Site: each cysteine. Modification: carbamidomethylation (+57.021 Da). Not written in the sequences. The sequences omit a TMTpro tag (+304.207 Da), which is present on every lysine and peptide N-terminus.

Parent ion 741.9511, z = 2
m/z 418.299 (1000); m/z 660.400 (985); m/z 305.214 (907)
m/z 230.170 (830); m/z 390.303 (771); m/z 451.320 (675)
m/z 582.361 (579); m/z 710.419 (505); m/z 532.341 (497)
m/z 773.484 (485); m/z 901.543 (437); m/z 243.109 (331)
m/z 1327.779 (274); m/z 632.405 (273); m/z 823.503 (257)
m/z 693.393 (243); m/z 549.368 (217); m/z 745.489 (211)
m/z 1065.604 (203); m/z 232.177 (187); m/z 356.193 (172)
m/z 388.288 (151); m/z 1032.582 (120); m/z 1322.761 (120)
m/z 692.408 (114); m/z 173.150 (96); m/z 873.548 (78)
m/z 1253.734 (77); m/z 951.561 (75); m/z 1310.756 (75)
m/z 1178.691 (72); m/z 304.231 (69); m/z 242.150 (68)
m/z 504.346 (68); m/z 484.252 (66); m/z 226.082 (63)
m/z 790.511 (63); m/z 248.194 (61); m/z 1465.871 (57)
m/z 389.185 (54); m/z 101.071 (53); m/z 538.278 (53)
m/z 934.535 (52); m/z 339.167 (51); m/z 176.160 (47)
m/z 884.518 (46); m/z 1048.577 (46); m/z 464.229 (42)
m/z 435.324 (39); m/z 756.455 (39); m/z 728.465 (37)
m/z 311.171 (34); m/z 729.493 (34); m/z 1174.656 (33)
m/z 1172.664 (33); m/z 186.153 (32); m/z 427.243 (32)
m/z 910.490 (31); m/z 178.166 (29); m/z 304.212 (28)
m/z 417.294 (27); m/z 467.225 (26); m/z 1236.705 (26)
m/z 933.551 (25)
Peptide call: INQIQMK (confidence 99%)
PTMs: only the fixed ones
Chemical formula: C53[13C]14H117N13[15N]4O17S
Monoisotopic mass: 1481.8885 Da
Precursor error: -0.6 ppm
Backbone bonds with an ion: 6 of 6
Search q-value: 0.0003
Observed mass: 1481.888 Da
Peak labels: imm(Q) (101.071), QI internal (242.150), NQ internal (243.109), cleaved tag (305.214), NQI internal (356.193), a1 (390.303), b1 (418.299), y1 (451.320), NQIQ internal (484.252), a2 (504.346), b2 (532.341), y2 (582.361), a3 (632.405), b3 (660.400), y3-H2O (692.408), y3-NH3 (693.393), y3 (710.419), a4 (745.489), b4-NH3 (756.455), b4 (773.484), y4 (823.503), a5 (873.548), b5-NH3 (884.518), b5 (901.543), y5-NH3 (934.535), y5 (951.561), b6 (1032.582), y6-NH3 (1048.577), y6 (1065.604)

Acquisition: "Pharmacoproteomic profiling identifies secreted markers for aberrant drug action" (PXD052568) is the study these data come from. The sample is from Homo sapiens. Sample conditions: strain: HepaRG. The peptides come from proteins digested with trypsin.